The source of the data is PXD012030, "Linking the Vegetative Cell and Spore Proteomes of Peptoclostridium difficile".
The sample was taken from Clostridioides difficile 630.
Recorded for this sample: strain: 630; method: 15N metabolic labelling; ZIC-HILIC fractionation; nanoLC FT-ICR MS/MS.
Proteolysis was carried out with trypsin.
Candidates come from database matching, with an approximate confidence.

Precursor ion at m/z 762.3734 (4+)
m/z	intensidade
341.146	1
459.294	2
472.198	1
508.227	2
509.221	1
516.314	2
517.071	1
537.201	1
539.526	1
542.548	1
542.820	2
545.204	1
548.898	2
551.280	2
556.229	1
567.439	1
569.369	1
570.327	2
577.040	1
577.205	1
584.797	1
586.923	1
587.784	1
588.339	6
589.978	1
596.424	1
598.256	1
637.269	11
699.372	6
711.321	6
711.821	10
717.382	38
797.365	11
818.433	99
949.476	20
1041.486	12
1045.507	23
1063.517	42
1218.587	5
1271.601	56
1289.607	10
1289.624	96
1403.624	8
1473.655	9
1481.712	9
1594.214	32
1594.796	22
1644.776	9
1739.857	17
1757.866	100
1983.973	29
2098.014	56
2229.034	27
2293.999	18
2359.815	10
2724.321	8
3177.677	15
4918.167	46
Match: KWSEEHKDVQVDIYPENMTEENVVK
ID confidence: 90%
Runners-up: none found
Modified residues: none | Elemental formula: C133H204N34O46S | Calculated monoisotopic mass: 3045.4390 Da | Precursor mass error: +8.4 ppm | Share of listed intensity explained: 64% | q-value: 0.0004 | Measured neutral mass: 3045.464 Da | Order taken from the database: K1-H6, K7-D12, P15-E16, N22-K25
Fragment matches:
m/z 459.294: y4
m/z 588.339: y5
m/z 717.382: y6
m/z 818.433: y7
m/z 949.476: y8
m/z 1063.517: y9
m/z 1289.607: y11
m/z 797.365: b6
m/z 1481.712: b12
m/z 1594.796: b13
m/z 1757.866: b14
m/z 1983.973: b16
m/z 2098.014: b17
m/z 2229.034: b18
m/z 570.327: y5-H2O
m/z 699.372: y6-H2O
m/z 1045.507: y9-H2O
m/z 587.784: y10-H2O 2+
m/z 1271.601: y11-H2O
m/z 1739.857: b14-H2O
m/z 341.146: internal-PEN